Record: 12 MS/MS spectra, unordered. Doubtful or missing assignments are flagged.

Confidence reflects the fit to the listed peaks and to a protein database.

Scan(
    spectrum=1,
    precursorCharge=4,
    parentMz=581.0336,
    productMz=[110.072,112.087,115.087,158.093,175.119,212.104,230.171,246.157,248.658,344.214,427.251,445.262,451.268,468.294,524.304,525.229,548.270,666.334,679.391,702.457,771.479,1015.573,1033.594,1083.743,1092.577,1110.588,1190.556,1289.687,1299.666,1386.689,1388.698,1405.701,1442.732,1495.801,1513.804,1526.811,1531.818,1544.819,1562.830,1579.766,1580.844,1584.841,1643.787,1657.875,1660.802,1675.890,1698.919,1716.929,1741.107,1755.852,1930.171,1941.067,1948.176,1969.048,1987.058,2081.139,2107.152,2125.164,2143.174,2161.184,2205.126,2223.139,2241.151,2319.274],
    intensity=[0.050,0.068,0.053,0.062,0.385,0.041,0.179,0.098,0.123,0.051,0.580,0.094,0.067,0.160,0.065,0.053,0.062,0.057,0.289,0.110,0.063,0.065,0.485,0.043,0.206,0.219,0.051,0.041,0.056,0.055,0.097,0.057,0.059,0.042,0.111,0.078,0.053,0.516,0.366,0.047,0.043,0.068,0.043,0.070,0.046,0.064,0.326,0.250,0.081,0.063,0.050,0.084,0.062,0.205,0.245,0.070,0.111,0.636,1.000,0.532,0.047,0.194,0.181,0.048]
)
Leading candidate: (tmt)-GGT(ph)PAGSARGS(ph)PTRPNPPVR
Est. probability: 75%
Also possible: (tmt)-GGT(ph)PAGS(ph)ARGSPTRPNPPVR (5%)
Precursor neutral mass: 2320.105 Da
Labelled peaks (first sequence): 427.25 is b3-H3PO4, 1033.59 is y9, 175.12 is y1, 1698.92 is y17-H3PO4, 679.39 is y6, 230.17 is tag ion, 468.29 is y4, 112.09 is imm. R-NH3, 451.27 is y4-NH3, 524.30 is b4-H3PO4, 1755.85 is b16-H3PO4, 158.09 is y1-NH3, 525.23 is b3, 1190.56 is b11-H3PO4, 344.21 is b2

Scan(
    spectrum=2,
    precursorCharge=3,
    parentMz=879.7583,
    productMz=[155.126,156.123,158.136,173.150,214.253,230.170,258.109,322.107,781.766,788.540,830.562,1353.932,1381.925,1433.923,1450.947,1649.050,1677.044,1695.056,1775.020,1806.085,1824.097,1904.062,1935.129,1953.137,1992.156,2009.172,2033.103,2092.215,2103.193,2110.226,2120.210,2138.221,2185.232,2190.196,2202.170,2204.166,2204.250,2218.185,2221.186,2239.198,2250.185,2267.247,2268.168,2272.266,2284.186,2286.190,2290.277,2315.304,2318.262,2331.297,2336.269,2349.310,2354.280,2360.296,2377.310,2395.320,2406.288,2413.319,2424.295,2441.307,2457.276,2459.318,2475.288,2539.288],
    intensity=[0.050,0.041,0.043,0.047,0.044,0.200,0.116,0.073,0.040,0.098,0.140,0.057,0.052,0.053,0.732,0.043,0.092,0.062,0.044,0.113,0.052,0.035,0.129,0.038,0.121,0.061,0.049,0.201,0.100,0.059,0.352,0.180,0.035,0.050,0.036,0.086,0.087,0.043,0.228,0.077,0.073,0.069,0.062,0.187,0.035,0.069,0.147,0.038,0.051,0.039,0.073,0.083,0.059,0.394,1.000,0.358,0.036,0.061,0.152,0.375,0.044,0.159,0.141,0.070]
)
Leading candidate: (tmt)-SK(tmt)RPPK(tmt)S(ph)PEEEGQM(ox)S(ph)S
Est. probability: 90%
Also possible: (tmt)-SK(tmt)RPPK(tmt)S(ph)PEEEGQM(ox)SS(ph) (5%)
Modified residues: a TMT 6/10/11-plex tag on the N-terminus, a TMT 6/10/11-plex tag on K2, a TMT 6/10/11-plex tag on K6, phosphorylation on S7, oxidation on M14 and phosphorylation on S15 | Theoretical neutral mass: 2636.2527 Da | Mass error: +0.1 ppm | Precursor neutral mass: 2636.253 Da
Labelled peaks (first sequence): 1450.95 is b7-H3PO4, 2120.21 is b13-H3PO4, 230.17 is tag ion, 830.56 is b3, 1935.13 is b11-H3PO4, 1992.16 is b12-H3PO4, 1806.09 is b10-H3PO4, 1677.04 is b9-H3PO4, 322.11 is y3-H3PO4, 2267.25 is b14-H3PO4, 1353.93 is a6, 1381.93 is b6, 2190.20 is a13, 2033.10 is b11, 1775.02 is b9, 2218.19 is b13, 1904.06 is b10

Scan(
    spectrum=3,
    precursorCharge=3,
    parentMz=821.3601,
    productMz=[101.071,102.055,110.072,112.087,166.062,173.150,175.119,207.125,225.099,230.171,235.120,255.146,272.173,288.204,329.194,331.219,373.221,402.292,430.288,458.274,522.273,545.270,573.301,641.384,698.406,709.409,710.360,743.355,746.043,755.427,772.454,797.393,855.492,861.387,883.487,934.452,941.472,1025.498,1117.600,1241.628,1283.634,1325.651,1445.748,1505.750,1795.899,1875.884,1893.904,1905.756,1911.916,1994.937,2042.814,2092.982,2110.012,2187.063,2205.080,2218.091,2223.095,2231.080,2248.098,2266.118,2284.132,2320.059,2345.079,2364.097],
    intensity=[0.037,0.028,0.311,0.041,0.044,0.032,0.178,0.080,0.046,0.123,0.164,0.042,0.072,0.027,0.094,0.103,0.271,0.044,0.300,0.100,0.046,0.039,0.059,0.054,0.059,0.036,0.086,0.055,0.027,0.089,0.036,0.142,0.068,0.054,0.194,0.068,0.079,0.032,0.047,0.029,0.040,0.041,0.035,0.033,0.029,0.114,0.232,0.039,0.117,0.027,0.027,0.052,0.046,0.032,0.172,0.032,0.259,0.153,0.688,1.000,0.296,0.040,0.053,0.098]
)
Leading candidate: (tmt)-S(ph)GQGSDRGS(ph)GSRPGIEGDTPR
Est. probability: 50%
Also possible: (tmt)-SGQGS(ph)DRGS(ph)GSRPGIEGDTPR (25%); (tmt)-S(ph)GQGSDRGSGS(ph)RPGIEGDTPR (5%)
Precursor neutral mass: 2461.058 Da
Labelled peaks (first sequence): 373.22 is y3, 175.12 is y1, 230.17 is tag ion, 941.47 is y9, 272.17 is y2, 743.36 is b6-H3PO4, 255.15 is y2-NH3, 112.09 is imm. R-NH3, 545.27 is y5, 101.07 is imm. Q, 1241.63 is y12, 102.06 is imm. E

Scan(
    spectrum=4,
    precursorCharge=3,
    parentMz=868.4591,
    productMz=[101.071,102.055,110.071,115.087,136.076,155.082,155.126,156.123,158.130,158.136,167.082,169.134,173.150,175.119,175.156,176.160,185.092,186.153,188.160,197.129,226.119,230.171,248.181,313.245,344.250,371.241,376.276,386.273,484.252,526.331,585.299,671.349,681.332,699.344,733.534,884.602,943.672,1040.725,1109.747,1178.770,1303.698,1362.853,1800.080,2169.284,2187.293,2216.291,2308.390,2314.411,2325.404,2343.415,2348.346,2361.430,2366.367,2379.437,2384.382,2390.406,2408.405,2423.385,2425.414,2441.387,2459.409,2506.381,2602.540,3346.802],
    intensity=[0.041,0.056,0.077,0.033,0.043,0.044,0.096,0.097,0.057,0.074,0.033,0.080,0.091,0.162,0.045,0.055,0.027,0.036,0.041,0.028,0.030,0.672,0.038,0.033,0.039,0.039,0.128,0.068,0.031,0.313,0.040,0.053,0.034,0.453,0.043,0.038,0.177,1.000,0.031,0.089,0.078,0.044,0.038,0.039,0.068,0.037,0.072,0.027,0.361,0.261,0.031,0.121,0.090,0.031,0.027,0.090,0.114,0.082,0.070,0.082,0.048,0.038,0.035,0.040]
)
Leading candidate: (tmt)-RAS(ph)PGLSM(ox)PSSS(ph)PPIK(tmt)K(tmt)
Est. probability: 55%
Also possible: (tmt)-RASPGLS(ph)M(ox)PSSS(ph)PPIK(tmt)K(tmt) (10%); (tmt)-RAS(ph)PGLSM(ox)PSS(ph)SPPIK(tmt)K(tmt) (5%); (tmt)-RAS(ph)PGLS(ph)M(ox)PSSSPPIK(tmt)K(tmt) (5%)
Precursor neutral mass: 2602.355 Da
Labelled peaks (first sequence): 1040.73 is y5, 230.17 is tag ion, 526.33 is b3-H3PO4, 943.67 is y4, 376.28 is y1, 386.27 is b1, 733.53 is y2, 1109.75 is y6-H3PO4

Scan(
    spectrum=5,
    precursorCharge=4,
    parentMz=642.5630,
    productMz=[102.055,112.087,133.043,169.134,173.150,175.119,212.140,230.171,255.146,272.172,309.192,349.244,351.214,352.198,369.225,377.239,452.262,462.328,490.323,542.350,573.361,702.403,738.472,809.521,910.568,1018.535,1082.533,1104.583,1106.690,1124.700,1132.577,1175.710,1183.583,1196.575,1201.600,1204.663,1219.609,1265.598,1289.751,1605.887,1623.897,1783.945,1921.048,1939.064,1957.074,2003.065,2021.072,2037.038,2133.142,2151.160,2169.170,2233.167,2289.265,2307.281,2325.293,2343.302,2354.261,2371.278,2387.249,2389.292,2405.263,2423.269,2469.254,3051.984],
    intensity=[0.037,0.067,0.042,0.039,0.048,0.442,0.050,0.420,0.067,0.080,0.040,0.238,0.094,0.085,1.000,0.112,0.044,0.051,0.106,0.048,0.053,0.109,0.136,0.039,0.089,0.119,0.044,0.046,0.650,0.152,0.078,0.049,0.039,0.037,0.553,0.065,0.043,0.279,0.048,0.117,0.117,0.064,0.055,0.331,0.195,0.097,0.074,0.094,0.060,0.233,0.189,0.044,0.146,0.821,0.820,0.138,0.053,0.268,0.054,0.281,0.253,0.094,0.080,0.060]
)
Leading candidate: (tmt)-FLM(ox)EC(cam)RNS(ph)PVTK(tmt)T(ph)PPR
Est. probability: 98%
Also possible: none
Modified residues: a TMT 6/10/11-plex tag on the N-terminus, oxidation on M3, carbamidomethylation on C5, phosphorylation on S8, a TMT 6/10/11-plex tag on K12 and phosphorylation on T13 | Theoretical neutral mass: 2566.2244 Da | Mass error: -0.6 ppm | Precursor neutral mass: 2566.223 Da
Labelled peaks: 369.23 is y3, 1106.69 is y8-H3PO4, 175.12 is y1, 230.17 is tag ion, 1265.60 is b8-H3PO4, 349.24 is a1, 1018.54 is b6-CH4SO, 377.24 is b1, 702.40 is b4-CH4SO, 490.32 is b2, 351.21 is y3-H2O, 910.57 is y6-H3PO4, 352.20 is y3-NH3, 272.17 is y2, 1132.58 is b7-CH4SO, 255.15 is y2-NH3, 112.09 is imm. R-NH3, 1204.66 is y8, 573.36 is b3-CH4SO, 462.33 is a2, 1082.53 is b6, 452.26 is y4-H3PO4, 133.04 is imm. C(cam), 809.52 is y5-H3PO4, 1196.58 is b7, 102.06 is imm. E

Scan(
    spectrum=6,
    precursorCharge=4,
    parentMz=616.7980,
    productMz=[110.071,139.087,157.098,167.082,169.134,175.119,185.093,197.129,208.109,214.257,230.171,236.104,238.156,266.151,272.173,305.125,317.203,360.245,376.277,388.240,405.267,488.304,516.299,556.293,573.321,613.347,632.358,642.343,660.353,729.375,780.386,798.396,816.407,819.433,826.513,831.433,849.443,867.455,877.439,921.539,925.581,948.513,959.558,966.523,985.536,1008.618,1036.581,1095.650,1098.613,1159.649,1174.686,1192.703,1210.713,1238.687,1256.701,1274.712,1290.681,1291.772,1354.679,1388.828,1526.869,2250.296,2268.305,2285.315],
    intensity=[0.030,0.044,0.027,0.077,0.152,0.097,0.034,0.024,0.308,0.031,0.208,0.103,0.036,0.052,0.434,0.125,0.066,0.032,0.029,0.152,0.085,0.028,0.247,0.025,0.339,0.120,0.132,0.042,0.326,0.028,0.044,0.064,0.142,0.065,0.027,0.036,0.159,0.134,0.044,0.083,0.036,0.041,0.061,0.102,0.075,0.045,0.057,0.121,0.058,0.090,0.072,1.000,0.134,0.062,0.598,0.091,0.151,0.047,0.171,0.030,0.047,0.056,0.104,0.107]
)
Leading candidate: (tmt)-SAQGSSS(ph)PVPSM(ox)VQK(tmt)S(ph)PR
Est. probability: 75%
Also possible: (tmt)-SAQGSS(ph)SPVPSM(ox)VQK(tmt)S(ph)PR (20%)
Precursor neutral mass: 2463.163 Da
Labelled peaks (first sequence): 1256.70 is y9-H3PO4, 272.17 is y2, 573.32 is b4, 660.35 is b5, 516.30 is b3, 230.17 is tag ion, 1354.68 is y9, 388.24 is b2, 1290.68 is y9-CH4SO, 816.41 is b7-H3PO4, 632.36 is a5, 175.12 is y1, 1159.65 is y8-H3PO4, 317.20 is b1, 266.15 is y4^3, 642.34 is b5-H2O, 925.58 is y6-H3PO4, 360.25 is a2, 729.38 is b6-H2O, 488.30 is a3, 826.51 is y5-H3PO4, 556.29 is b4-NH3

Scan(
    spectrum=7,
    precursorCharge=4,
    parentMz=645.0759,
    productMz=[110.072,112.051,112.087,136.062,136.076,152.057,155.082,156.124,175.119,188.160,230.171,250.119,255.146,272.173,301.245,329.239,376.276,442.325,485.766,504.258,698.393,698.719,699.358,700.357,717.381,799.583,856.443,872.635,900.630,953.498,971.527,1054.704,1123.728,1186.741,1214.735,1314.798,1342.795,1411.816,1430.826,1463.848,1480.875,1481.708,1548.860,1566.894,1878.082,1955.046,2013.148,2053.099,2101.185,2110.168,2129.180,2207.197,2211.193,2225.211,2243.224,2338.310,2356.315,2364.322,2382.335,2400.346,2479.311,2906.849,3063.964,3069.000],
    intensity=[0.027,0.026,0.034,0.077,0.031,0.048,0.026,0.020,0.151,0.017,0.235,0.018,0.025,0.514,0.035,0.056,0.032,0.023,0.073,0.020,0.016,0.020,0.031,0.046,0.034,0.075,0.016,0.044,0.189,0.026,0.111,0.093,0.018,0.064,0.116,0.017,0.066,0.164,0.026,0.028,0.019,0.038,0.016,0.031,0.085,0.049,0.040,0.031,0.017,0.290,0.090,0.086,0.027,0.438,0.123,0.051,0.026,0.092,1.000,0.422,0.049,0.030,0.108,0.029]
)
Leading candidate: (tmt)-VLK(tmt)TPGC(cam)QS(ph)PGVGRYS(ph)PR
Est. probability: 99%
Also possible: none
Modified residues: a TMT 6/10/11-plex tag on the N-terminus, a TMT 6/10/11-plex tag on K3, carbamidomethylation on C7, phosphorylation on S9 and phosphorylation on S16 | Theoretical neutral mass: 2576.2741 Da | Mass error: +0.1 ppm | Precursor neutral mass: 2576.274 Da
Labelled peaks: 272.17 is y2, 230.17 is tag ion, 900.63 is b4, 1411.82 is b9-H3PO4, 175.12 is y1, 1214.74 is b7, 1054.70 is b6, 1878.08 is b14-H3PO4, 799.58 is b3, 485.77 is y9-H3PO4^2, 1342.80 is b8, 1186.74 is a7, 329.24 is b1, 872.64 is a4, 301.25 is a1, 717.38 is y6-H3PO4, 112.09 is imm. R-NH3, 136.08 is imm. Y, 255.15 is y2-NH3, 442.33 is b2, 504.26 is y4-H3PO4, 1314.80 is a8

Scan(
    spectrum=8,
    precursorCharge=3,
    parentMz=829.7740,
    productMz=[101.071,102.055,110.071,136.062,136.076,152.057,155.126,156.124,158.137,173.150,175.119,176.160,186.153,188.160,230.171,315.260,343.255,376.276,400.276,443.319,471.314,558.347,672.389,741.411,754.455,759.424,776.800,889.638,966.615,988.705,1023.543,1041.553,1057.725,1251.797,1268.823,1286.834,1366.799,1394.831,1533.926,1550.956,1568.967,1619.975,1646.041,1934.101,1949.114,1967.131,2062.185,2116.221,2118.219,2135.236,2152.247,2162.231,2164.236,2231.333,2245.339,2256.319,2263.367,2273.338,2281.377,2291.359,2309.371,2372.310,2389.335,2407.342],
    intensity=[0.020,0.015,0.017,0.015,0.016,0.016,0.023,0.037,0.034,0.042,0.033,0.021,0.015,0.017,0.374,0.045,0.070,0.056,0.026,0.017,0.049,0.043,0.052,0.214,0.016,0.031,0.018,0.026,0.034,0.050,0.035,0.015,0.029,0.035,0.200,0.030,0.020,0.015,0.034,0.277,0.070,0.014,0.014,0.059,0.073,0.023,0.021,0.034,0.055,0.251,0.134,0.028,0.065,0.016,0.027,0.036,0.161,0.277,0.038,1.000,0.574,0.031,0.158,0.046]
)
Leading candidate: (tmt)-LGASNS(ph)PGQPNS(ph)VK(tmt)RK(tmt)
Est. probability: 99%
Also possible: none
Modified residues: a TMT 6/10/11-plex tag on the N-terminus, phosphorylation on S6, phosphorylation on S12, a TMT 6/10/11-plex tag on K14 and a TMT 6/10/11-plex tag on K16 | Theoretical neutral mass: 2486.3016 Da | Mass error: -0.6 ppm | Precursor neutral mass: 2486.300 Da
Labelled peaks: 230.17 is tag ion, 1550.96 is y10-H3PO4, 741.41 is b6-H3PO4, 1268.82 is y7-H3PO4, 343.26 is b1, 376.28 is y1, 672.39 is b5, 988.71 is y4, 471.31 is b3, 315.26 is a1, 558.35 is b4, 1023.54 is b9-H3PO4, 1057.73 is y5-H3PO4, 400.28 is b2, 889.64 is y3, 1366.80 is y7, 101.07 is imm. Q, 443.32 is a3

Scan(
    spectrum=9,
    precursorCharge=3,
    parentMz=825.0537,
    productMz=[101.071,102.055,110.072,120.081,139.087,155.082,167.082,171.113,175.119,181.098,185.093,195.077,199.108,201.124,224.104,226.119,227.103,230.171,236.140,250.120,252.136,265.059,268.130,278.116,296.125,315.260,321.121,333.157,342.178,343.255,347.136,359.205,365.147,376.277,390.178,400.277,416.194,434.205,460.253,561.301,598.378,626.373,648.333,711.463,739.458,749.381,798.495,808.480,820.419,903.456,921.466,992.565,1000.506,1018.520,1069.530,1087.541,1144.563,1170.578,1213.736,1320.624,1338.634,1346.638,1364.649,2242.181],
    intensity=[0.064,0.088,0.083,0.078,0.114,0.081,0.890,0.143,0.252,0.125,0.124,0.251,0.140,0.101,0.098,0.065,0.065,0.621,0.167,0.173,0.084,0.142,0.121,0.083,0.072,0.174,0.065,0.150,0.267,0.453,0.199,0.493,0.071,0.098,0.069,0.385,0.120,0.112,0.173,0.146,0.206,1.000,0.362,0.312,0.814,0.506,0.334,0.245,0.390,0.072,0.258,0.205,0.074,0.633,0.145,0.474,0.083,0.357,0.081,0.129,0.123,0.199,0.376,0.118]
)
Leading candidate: (tmt)-LGPELS(ph)PSPTS(ph)PTATSTTPSR
Est. probability: 75%
Also possible: (tmt)-LGPELSPS(ph)PTS(ph)PTATSTTPSR (20%)
Precursor neutral mass: 2472.139 Da
Labelled peaks (first sequence): 626.37 is b4, 167.08 is internal PS-H2O, 739.46 is b5, 1018.52 is y10, 230.17 is tag ion, 749.38 is y7, 359.21 is y3, 1087.54 is y11-H3PO4, 343.26 is b1, 820.42 is y8, 400.28 is b2, 648.33 is y6, 711.46 is a5, 342.18 is y3-NH3, 921.47 is y9, 175.12 is y1, 808.48 is b6-H3PO4, 598.38 is a4, 992.57 is b8-H3PO4, 315.26 is a1, 460.25 is y4, 561.30 is y5, 171.11 is internal PT-CO, 265.06 is internal S(ph)P, 199.11 is internal PT, 181.10 is internal PT-H2O, 185.09 is internal PS, 102.06 is imm. E, 155.08 is internal GP, 1000.51 is y10-H2O, 903.46 is y9-H2O, 227.10 is internal PE

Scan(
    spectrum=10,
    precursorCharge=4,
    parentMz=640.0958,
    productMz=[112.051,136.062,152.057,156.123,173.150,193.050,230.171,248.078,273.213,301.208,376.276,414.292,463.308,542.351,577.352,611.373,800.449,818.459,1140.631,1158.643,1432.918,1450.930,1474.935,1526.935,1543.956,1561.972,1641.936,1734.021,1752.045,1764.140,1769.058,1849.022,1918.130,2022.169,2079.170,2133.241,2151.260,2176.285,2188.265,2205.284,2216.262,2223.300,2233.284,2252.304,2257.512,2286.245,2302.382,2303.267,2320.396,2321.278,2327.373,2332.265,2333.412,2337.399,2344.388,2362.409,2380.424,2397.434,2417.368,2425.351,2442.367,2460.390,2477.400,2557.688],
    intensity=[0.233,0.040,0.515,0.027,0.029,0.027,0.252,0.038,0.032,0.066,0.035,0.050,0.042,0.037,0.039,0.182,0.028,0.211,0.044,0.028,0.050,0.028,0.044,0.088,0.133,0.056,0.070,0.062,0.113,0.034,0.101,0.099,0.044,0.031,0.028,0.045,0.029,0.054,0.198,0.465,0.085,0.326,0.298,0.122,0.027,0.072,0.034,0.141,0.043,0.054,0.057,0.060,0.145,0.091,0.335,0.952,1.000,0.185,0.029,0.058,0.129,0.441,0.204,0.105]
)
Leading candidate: (tmt)-ALQS(ph)PK(tmt)RPRS(ph)PGSNSK(tmt)
Est. probability: 90%
Also possible: none
Modified residues: a TMT 6/10/11-plex tag on the N-terminus, phosphorylation on S4, a TMT 6/10/11-plex tag on K6, phosphorylation on S10 and a TMT 6/10/11-plex tag on K16 | Theoretical neutral mass: 2556.3547 Da | Mass error: -0.2 ppm | Precursor neutral mass: 2556.354 Da
Labelled peaks: 230.17 is tag ion, 818.46 is y6, 611.37 is b4-H3PO4, 1849.02 is y12, 1641.94 is b10-H3PO4, 301.21 is b1, 414.29 is b2, 1140.63 is y9-H3PO4, 1474.94 is b9-H3PO4, 463.31 is y2, 577.35 is y3, 542.35 is b3, 376.28 is y1, 273.21 is a1, 800.45 is y6-H2O

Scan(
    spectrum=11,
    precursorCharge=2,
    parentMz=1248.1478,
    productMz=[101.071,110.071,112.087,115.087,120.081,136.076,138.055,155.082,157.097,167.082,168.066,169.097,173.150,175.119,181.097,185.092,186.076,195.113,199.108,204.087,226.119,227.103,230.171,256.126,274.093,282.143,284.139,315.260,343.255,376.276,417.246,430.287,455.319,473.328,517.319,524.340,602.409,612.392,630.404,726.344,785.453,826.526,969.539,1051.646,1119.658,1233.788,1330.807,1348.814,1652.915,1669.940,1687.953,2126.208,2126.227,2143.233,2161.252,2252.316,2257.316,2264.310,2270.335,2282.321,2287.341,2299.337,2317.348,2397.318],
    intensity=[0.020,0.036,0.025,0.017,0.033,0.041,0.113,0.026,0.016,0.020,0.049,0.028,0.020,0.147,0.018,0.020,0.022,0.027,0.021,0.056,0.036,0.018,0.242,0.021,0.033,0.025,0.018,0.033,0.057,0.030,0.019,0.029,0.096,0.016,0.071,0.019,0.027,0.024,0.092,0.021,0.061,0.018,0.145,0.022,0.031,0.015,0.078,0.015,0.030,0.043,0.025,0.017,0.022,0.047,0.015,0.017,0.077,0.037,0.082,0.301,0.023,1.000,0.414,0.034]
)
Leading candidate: (tmt)-ISSLPVS(ph)RPIS(ph)PSPSAILER
Est. probability: 65%
Also possible: (tmt)-ISSLPVS(ph)RPISPS(ph)PSAILER (15%); (tmt)-ISSLPVSRPIS(ph)PS(ph)PSAILER (15%)
Precursor neutral mass: 2494.281 Da
Labelled peaks (first sequence): 230.17 is tag ion, 175.12 is y1, 969.54 is y9, 630.40 is b4, 517.32 is b3, 785.45 is y7, 343.26 is b1, 315.26 is a1, 430.29 is b2, 602.41 is a4, 112.09 is imm. R-NH3, 612.39 is b4-H2O, 1051.65 is b8-H3PO4, 417.25 is y3, 826.53 is b6

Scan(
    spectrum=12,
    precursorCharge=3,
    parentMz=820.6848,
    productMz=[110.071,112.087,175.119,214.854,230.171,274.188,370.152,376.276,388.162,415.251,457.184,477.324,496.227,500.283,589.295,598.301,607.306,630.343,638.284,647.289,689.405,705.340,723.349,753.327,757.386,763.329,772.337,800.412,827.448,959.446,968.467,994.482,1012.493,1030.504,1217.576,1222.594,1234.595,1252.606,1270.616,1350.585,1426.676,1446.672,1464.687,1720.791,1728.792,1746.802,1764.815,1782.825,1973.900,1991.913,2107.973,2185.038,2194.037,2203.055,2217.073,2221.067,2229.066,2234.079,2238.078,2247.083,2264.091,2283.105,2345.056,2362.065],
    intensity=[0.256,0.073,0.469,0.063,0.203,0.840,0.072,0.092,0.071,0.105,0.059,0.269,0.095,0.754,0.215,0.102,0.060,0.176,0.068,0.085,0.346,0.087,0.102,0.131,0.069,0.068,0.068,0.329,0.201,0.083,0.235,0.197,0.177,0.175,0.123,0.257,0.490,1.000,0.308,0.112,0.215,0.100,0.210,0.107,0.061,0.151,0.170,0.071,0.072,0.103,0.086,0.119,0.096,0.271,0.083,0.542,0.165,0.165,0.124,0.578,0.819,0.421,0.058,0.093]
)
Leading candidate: (tmt)-GQSQTS(ph)PDHRSDTSS(ph)PEVR
Est. probability: 50%
Also possible: (tmt)-GQSQT(ph)SPDHRSDTSS(ph)PEVR (20%); (tmt)-GQSQTS(ph)PDHRSDTS(ph)SPEVR (10%); (tmt)-GQSQTS(ph)PDHRSDT(ph)SSPEVR (5%)
Precursor neutral mass: 2459.033 Da
Labelled peaks (first sequence): 1252.61 is y11-H3PO4, 274.19 is y2, 500.28 is y4, 175.12 is y1, 800.41 is b6-H3PO4, 110.07 is imm. H, 1464.69 is y13-H3PO4, 230.17 is tag ion, 1012.49 is b8-H3PO4, 630.34 is b4, 1350.59 is y11, 415.25 is b2, 496.23 is internal DHRS, 959.45 is y9-H3PO4, 112.09 is imm. R-NH3, 757.39 is y7-H3PO4

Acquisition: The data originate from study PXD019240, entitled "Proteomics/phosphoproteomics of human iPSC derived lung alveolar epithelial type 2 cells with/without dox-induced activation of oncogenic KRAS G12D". The biological source of the sample is Homo sapiens. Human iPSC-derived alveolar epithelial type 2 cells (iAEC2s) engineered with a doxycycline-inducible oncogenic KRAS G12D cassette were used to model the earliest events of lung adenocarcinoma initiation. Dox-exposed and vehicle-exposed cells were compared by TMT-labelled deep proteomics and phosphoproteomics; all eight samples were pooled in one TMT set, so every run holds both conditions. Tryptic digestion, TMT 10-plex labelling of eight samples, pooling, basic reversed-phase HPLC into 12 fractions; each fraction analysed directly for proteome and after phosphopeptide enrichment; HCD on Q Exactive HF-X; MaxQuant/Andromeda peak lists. The digestion used trypsin. Acquisition was done on Q Exactive HF-X. Note that fragments of known charge are reported as if singly charged.